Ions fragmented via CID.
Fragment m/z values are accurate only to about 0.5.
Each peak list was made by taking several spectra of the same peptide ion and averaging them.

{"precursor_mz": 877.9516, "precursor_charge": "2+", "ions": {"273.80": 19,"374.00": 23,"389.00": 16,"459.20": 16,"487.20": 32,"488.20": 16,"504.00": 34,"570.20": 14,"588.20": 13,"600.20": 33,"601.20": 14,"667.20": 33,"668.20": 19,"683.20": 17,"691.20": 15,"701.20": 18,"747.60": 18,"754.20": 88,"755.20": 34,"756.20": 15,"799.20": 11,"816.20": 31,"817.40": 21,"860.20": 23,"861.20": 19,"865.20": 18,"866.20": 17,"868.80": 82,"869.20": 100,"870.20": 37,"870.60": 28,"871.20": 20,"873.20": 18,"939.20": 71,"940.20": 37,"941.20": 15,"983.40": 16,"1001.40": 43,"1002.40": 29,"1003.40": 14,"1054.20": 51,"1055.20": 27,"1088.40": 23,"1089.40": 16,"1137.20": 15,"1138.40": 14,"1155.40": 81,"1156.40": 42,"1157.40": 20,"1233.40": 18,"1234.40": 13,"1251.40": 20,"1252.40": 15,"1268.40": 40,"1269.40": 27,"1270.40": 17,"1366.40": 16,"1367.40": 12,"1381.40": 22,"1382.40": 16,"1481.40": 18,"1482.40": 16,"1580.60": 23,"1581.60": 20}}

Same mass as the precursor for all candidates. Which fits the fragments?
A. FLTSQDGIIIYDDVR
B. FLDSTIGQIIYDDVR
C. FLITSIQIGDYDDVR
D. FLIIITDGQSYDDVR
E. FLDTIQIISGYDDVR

Option D, FLIIITDGQSYDDVR. b and y ions with a match: 10 for A, 10 for B, 13 for C, 24 for D and 10 for E.

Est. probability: 99%
Identified fragments: 374.00 [b_3]; 389.00 [y_3]; 459.20 [a_4]; 487.20 [b_4]; 504.00 [y_4]; 600.20 [b_5]; 601.20 [b_5 M+1]; 667.20 [y_5]; 668.20 [y_5 M+1]; 683.20 [b_6-H2O]; 691.20 [y_12^2]; 701.20 [b_6]; 747.60 [y_13^2]; 754.20 [y_6]; 755.20 [y_6 M+1]; 816.20 [b_7]; 865.20 [y_7-NH3]; 869.20 [precursor-H2O^2]; 873.20 [b_8]; 939.20 [y_8]; 940.20 [y_8 M+1]; 983.40 [b_9-H2O]; 1001.40 [b_9]; 1002.40 [b_9 M+1]; 1054.20 [y_9]; 1055.20 [y_9 M+1]; 1088.40 [b_10]; 1089.40 [b_10 M+1]; 1155.40 [y_10]; 1156.40 [y_10 M+1]; 1233.40 [b_11-H2O]; 1234.40 [b_11-H2O M+1]; 1251.40 [b_11 or y_11-NH3]; 1268.40 [y_11]; 1269.40 [y_11 M+1]; 1366.40 [b_12]; 1367.40 [b_12 M+1]; 1381.40 [y_12]; 1382.40 [y_12 M+1]; 1481.40 [b_13]; 1482.40 [b_13 M+1]; 1580.60 [b_14]; 1581.60 [b_14 M+1]